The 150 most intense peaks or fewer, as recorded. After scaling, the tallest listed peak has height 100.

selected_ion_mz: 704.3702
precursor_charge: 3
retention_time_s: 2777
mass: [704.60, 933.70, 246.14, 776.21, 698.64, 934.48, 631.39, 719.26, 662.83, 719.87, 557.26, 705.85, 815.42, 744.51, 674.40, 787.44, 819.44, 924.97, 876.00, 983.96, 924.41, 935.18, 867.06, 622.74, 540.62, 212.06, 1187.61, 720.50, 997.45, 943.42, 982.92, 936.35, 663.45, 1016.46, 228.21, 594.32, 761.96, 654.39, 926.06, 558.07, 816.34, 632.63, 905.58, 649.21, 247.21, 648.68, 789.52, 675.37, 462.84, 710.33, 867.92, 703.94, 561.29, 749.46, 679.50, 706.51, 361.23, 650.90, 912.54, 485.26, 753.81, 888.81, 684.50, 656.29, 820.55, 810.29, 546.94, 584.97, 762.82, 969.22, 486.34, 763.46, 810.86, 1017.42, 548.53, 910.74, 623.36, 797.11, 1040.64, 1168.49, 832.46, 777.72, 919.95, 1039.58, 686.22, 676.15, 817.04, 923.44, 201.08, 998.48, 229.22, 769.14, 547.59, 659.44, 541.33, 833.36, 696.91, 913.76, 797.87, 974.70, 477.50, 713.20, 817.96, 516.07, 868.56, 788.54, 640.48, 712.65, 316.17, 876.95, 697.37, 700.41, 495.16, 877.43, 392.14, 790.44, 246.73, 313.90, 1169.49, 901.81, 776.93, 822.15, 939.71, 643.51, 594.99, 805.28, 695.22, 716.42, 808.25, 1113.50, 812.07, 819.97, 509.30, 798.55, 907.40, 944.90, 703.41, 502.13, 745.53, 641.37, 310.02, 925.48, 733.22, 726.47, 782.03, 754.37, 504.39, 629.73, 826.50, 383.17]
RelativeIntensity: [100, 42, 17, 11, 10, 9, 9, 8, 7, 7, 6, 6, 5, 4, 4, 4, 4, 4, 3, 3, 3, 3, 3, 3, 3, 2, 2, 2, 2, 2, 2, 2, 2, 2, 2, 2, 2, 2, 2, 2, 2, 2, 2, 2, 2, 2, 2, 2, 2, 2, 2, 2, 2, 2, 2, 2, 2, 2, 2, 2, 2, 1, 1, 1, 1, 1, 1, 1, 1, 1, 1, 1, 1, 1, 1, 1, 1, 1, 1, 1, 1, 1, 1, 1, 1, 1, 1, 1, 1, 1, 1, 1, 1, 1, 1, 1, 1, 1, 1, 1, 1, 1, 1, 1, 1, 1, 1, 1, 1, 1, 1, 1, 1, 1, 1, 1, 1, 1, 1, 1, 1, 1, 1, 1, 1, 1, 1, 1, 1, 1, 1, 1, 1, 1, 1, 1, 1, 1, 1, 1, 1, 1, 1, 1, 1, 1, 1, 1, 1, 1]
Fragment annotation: y2+ (246.14) | y3+ (361.23) | y5+ (561.29) | y6+ (674.40) | y7+ (787.44) | y9+ (1039.58) | b5+ (631.39) | b6+ (744.51) | b7+ (815.42) | b8+ (943.42) | b10+ (1187.61) | b11++ (662.83) | b12++ (719.26) | b13++ (776.21) | b14++ (819.44) | b15++ (876.00) | b16++ (933.70) | p-H2O+++ (698.64) | y6+ M+1 (675.37) | b6+ M+1 (745.53) | y7+ M+1 (788.54) | b7+ M+1 (816.34)
What it could be:
* RETEDIAKEDHLLSIDVK 0.99
Formula: C90H151N25O33 | Mass error: -0.9 ppm | Intensity explained: 32% | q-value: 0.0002 | Measured neutral mass: 2110.089 Da

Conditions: Organism: Arabidopsis thaliana. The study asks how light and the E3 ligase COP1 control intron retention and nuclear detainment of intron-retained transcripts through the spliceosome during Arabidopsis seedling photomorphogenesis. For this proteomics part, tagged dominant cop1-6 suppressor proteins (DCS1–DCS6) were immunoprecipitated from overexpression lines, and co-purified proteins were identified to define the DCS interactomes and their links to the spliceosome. Recorded for this sample: genotype: DCS6 overexpression (YFP tag); treatment: immunoprecipitation bait DCS6 (YFP tag). Digestion protease: trypsin. These are HCD spectra acquired on Orbitrap Fusion. Fragments were measured at unit resolution, so match them within 0.5 m/z.